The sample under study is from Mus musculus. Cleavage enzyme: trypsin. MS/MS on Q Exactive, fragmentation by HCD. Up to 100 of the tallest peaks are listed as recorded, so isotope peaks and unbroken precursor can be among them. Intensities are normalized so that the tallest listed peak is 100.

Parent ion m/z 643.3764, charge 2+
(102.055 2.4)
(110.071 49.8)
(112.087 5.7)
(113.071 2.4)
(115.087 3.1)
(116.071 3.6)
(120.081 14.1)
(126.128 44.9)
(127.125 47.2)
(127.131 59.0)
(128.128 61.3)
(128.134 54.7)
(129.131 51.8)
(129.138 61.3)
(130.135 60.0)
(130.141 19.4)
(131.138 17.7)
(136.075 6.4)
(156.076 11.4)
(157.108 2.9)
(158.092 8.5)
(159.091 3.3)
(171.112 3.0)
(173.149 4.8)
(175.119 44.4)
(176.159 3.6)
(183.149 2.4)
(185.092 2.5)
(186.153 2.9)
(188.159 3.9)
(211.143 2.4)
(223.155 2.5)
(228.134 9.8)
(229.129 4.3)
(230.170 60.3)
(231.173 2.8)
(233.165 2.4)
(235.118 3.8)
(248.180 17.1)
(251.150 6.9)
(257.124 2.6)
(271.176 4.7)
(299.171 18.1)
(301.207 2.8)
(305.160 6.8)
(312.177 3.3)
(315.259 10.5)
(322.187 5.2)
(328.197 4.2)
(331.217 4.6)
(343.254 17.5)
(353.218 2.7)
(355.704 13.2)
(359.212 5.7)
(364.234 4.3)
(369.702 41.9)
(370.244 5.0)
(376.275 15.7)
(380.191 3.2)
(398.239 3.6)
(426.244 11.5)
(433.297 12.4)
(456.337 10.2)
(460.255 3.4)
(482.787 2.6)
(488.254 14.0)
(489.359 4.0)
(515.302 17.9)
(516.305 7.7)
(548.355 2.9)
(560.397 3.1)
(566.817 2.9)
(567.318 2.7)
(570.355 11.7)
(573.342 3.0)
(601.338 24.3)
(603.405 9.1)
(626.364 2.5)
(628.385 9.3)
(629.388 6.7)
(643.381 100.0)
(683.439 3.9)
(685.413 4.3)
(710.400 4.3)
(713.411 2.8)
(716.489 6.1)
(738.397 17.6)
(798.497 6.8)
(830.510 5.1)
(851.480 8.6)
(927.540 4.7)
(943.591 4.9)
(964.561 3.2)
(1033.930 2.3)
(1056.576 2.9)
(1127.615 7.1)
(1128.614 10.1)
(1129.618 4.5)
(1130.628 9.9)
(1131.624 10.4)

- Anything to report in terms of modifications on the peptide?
  Yes. To report: a TMT 6/10/11-plex tag on the N-terminus.

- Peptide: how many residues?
  The peptide is 8 residues long.

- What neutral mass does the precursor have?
  1284.738 Da = 2 × (m/z − 1.00728).

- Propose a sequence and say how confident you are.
  1. [+229.1629]-EELHLIFR | 0.99

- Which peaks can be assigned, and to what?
  102.06,imm E
110.07,imm H
112.09,imm R-NH3
120.08,imm F
126.13,reporter ion
127.13,reporter ion
127.13,reporter ion
128.13,reporter ion
128.13,reporter ion
129.13,reporter ion
129.14,reporter ion
130.14,reporter ion
130.14,reporter ion
131.14,reporter ion
157.11,y1-H2O
158.09,y1-NH3
175.12,y1
230.17,intact tag
231.17,intact tag 13C
305.16,y2-NH3
322.19,y2
331.22,a1
359.21,b1
364.23,int LHL
369.70,b4^2
380.19,int ELH
426.24,b5^2
460.26,a2
482.79,b6^2
488.25,b2
548.36,y4
573.34,a3
601.34,b3
685.41,y5
710.40,a4
738.40,b4
798.50,y6
851.48,b5
927.54,y7
964.56,b6
Looks chimeric with: [+229.1629]-IIFLHGK[+229.1629] (2+, m/z 643.42): y1 376.28, y2 433.30, b2 456.34, y3 570.36, b3 603.41, y4 683.44, b4 716.49, y5 830.51, y6 943.59